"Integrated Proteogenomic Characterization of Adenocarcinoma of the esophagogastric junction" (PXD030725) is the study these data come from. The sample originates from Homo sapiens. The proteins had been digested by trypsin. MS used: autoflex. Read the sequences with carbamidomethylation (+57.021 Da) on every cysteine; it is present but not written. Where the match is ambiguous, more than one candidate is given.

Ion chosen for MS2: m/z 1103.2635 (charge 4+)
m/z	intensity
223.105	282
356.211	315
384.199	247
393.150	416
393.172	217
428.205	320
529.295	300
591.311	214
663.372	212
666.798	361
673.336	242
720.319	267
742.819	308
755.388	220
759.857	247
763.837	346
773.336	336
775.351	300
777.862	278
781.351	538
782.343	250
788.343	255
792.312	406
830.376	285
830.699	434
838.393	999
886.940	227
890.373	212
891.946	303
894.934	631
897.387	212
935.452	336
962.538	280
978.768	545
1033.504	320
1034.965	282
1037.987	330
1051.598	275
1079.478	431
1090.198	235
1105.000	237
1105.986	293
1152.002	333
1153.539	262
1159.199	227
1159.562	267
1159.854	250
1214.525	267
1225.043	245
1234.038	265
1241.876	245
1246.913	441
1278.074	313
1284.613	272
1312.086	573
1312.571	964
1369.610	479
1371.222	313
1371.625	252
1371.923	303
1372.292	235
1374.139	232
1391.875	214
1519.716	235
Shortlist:
* ANITCLVYSHDGTELLASYNDEDIYLFNSSHSDGAQYVK 0.60
Fragment annotation: y(13)^2+ at 720.319, y(23)^2+ at 1312.086, y(31)^3+ at 1159.199, b(6) at 673.336, b(8) +VY at 935.452, b(10) +SH at 1159.562, b(14)^2+ at 781.351, b(22)^2+ at 1234.038, y(5)-NH3 at 591.311, b(7)-NH3 at 755.388, b(22)-H2O^2+ at 1225.043